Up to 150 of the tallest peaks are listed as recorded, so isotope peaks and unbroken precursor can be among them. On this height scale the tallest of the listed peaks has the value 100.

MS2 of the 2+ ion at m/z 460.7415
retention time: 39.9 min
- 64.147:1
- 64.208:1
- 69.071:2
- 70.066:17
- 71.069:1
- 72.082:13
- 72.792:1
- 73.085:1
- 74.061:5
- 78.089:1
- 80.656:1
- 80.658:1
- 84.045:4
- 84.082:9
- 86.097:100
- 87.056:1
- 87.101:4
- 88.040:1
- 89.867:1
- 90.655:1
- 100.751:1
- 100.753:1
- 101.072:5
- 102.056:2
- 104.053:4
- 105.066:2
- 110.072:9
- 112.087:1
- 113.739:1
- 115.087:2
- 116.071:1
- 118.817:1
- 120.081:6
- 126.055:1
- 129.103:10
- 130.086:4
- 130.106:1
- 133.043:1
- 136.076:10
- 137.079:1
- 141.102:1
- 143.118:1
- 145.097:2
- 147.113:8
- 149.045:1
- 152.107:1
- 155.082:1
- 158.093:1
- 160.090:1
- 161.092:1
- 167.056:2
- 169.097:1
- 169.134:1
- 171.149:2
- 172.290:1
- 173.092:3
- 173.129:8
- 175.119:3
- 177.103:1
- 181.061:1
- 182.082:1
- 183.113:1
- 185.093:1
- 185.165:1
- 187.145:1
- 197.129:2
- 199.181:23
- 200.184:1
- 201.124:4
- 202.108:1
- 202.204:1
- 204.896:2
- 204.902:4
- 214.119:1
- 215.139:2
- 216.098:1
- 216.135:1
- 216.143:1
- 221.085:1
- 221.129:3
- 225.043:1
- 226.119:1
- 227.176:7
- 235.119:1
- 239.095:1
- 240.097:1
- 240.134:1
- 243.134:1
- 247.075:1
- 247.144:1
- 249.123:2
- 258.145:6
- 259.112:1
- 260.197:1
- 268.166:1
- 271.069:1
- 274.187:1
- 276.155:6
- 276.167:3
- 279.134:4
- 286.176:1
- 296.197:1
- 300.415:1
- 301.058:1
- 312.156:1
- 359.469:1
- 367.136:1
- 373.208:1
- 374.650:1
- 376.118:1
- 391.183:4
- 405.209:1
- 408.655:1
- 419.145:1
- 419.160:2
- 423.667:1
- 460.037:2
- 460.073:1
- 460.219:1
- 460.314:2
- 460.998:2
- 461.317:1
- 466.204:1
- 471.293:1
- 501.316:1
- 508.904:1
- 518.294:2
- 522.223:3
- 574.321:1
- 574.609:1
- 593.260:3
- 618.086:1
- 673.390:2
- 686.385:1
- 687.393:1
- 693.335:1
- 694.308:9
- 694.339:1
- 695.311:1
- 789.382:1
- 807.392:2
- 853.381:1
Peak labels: 86.10 immonium L/I, 199.18 a2, 129.10 y1-H2O, 84.08 immonium K-NH3, 694.31 y6, 147.11 y1, 227.18 b2, 276.16 y2, 258.15 y2-H2O, 74.06 immonium T, 84.05 immonium E-H2O, 130.09 y1-NH3, 87.10 immonium L/I isotope, 391.18 y3, 104.05 immonium M, 522.22 y4, 173.09 int(TA), 593.26 y5, 807.39 y7, 215.14 int(LT), 197.13 int(LT-H2O), 419.16 int(TAMD), 102.06 immonium E, 145.10 int(TA-CO), 376.12 int(MDE), 200.18 a2 isotope, 789.38 y7-H2O, 187.15 int(LT-CO), 268.17 int(LTA-H2O), 216.14 int(LT) isotope, 88.04 immonium D, 155.08 int(TA-H2O), 695.31 y6 isotope, 286.18 int(LTA), 247.08 int(MD), 130.11 y1-H2O isotope
Top hit: ILTAMDEK 99%
Mods: none
Calculated monoisotopic mass: 919.4685 Da
Precursor mass error: -0.0 ppm
Matched intensity: 60%
Precursor neutral mass: 919.468 Da
Residues the ladder does not order: none
Probably mixed in: VDNHLNPAIETR, charge 3, m/z 460.24; its peaks: 175.12 y1, 276.17 y2, 405.21 y3, 466.20 b4, 518.29 y4, 686.39 y6, 693.34 b6

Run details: Enzyme: trypsin. Tandem mass spectra were obtained on Q Exactive.